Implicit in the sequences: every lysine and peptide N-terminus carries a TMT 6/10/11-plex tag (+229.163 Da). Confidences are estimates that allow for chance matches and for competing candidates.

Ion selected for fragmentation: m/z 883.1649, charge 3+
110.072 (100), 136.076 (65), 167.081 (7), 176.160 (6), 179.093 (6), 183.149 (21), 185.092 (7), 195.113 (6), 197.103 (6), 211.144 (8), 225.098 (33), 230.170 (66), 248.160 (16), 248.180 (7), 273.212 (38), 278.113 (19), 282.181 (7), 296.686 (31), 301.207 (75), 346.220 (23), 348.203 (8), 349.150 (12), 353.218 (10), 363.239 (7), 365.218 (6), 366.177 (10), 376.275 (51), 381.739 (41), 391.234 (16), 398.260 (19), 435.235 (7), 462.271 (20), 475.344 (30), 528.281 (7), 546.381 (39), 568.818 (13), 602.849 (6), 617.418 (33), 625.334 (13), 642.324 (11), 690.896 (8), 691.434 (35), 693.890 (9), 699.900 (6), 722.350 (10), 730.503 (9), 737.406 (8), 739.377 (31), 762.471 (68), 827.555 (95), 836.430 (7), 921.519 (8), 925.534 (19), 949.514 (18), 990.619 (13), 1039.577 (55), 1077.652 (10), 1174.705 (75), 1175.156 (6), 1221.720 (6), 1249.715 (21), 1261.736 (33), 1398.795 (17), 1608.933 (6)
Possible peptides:
- APPPVAYNPIHSPSYPLAAVK	99%
Modified residues: only the fixed ones | Calculated mass: 2646.4939 Da | Error: -8.0 ppm | Matched intensity: 83% | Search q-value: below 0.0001 | Protein match: Synaptopodin-2 (SYNPO2, F6QCJ5) | Organism: Equus caballus | Precursor neutral mass: 2646.473 Da | Stretches of unproven order: P3-V5, P9-I10
Ions assigned:
110.072  H immonium
136.076  Y immonium
167.081  int(SP-18)
183.149  int(PI-28)
185.092  int(SP)
195.113  int(PP)
197.103  int(HS-28)
211.144  int(PI)
225.098  int(HS)
230.170  tag ion
273.212  a1
278.113  int(YN)
282.181  int(PLA)
301.207  b1
348.203  int(PIH)
349.150  int(AYN)
353.218  int(PLAA)
365.218  int(PPVA)
376.275  y1
391.234  int(PPPV)
398.260  b2
435.235  int(PIHS)
462.271  int(PPPVA)
475.344  y2
528.281  int(PPVAY)
546.381  y3
617.418  y4
625.334  int(PPPVAY)
642.324  int(PPVAYN)
690.896  y11-18(2+)
691.434  b5
693.890  b11(2+)
699.900  y11(2+)
730.503  y5
737.406  b12(2+)
762.471  b6
827.555  y6
925.534  b7
990.619  y7
1039.577  b8
1077.652  y8
1174.705  y9
1221.720  a10
1249.715  b10
1261.736  y10
1398.795  y11
1608.933  y13

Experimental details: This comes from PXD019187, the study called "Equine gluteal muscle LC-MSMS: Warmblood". The material is from Equus caballus. Recorded for this sample: strain: Warmblood; material: gluteus medius muscle; mixed groups: myofibrillar myopathy and control horses in one TMT10 set; extract: RIPA buffer protein extract, tryptic peptides. Enzymatic digestion was performed using trypsin. The experiment used Q Exactive HF as its mass spectrometer.